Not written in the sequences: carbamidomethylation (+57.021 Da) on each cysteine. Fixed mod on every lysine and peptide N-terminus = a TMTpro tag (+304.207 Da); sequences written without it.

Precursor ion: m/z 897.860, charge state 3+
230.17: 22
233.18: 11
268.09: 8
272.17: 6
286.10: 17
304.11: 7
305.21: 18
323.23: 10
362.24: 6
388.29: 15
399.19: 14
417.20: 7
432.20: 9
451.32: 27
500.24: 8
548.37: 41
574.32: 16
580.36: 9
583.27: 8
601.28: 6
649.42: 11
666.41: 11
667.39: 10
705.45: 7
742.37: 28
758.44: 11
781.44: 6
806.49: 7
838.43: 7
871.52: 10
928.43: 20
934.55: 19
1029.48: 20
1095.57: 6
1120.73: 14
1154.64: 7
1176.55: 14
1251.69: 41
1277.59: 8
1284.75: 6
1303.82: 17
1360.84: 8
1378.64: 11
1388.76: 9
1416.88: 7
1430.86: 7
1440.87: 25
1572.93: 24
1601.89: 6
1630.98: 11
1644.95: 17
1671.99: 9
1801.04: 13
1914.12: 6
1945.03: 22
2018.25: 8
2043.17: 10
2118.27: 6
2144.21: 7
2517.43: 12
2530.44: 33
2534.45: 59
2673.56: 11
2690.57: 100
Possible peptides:
1) GPDIALKGPDVELETPK	99%
Molecular formula: C103[13C]21H206N22[15N]6O36 | Matched intensity: 28% | Bond coverage: 13 of 16 | Source protein: LOW QUALITY PROTEIN: neuroblast differentiation-associated protein AHNAK-like (LOC103063636, A0A9F5N5L0) | Position in protein: 2044-2060 | Taxon: Python bivittatus | Residues the ladder does not order: P2-D3, I4-A5, P9-D10
Peak identities: 548.37 (y2); 451.32 (y1); 1440.87 (b9-NH3); 1572.93 (b10); 305.21 (whole tag); 1303.82 (b7); 574.32 (b3); 1801.04 (b12); 649.42 (y3); 758.44 (b5); 2043.17 (b14); 871.52 (b6); 1671.99 (b11); 1388.76 (y10); 1360.84 (b8); 2144.21 (b15); 362.24 (b1); 1914.12 (b13); 2118.27 (y14)

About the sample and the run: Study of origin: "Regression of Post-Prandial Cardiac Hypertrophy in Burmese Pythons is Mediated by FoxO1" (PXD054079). Sample source (organism): Python bivittatus. Experimental condition: material: heart ventricle tissue; mixed: pooled feeding timepoints (TMT multiplex). Enzymatic digestion was performed using trypsin. Measured on Q Exactive HF-X. Note that fragments of known charge are reported as if singly charged.